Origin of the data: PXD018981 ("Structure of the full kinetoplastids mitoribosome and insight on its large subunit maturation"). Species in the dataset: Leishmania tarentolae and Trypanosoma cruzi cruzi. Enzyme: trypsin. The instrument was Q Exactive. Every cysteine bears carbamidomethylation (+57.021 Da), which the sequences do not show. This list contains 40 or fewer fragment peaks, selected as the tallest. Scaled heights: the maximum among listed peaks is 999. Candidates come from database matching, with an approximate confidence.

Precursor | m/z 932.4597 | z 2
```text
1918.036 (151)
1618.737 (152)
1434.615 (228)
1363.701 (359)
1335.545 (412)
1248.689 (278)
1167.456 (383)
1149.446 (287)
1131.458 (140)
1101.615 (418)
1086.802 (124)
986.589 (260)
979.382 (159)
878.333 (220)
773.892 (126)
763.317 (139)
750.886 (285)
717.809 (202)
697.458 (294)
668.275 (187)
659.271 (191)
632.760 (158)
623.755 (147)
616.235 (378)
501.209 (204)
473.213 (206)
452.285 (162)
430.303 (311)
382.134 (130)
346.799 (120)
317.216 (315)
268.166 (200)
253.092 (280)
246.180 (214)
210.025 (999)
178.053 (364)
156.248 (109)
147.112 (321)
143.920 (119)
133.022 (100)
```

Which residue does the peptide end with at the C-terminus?
K = lysine.

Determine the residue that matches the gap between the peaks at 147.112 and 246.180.
Gap: 99.068 | Match: valine (V) | Residue mass: 99.068

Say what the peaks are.
* 1101.615 = y11
* 1335.545 = b12
* 1167.456 = b10
* 616.235 = b5
* 1363.701 = y13
* 147.112 = y1
* 317.216 = y3
* 430.303 = y4
* 697.458 = y7
* 1149.446 = b10-18
* 750.886 = y14(2+)
* 253.092 = HD internal
* 1248.689 = y12
* 986.589 = y10
* 1434.615 = b13
* 878.333 = b7
* 246.180 = y2
* 473.213 = a4
* 501.209 = b4
* 717.809 = b13(2+)
* 268.166 = PAV internal
* 659.271 = b12-18(2+)
* 668.275 = b12(2+)
* 452.285 = PAVLA internal
* 979.382 = b8
* 632.760 = b11(2+)
* 1618.737 = b15
* 623.755 = b11-18(2+)
* 382.134 = EHD internal

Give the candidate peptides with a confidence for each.
YAEHDFDTTSPAVLAVK (near certain)

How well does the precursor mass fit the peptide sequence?
Against the calculated m/z of 932.4598, the error is -0.1 ppm.

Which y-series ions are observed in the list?
y1, y2, y3, y4, y7, y10, y11, y12, y13 and y14.

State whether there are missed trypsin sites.
No, none.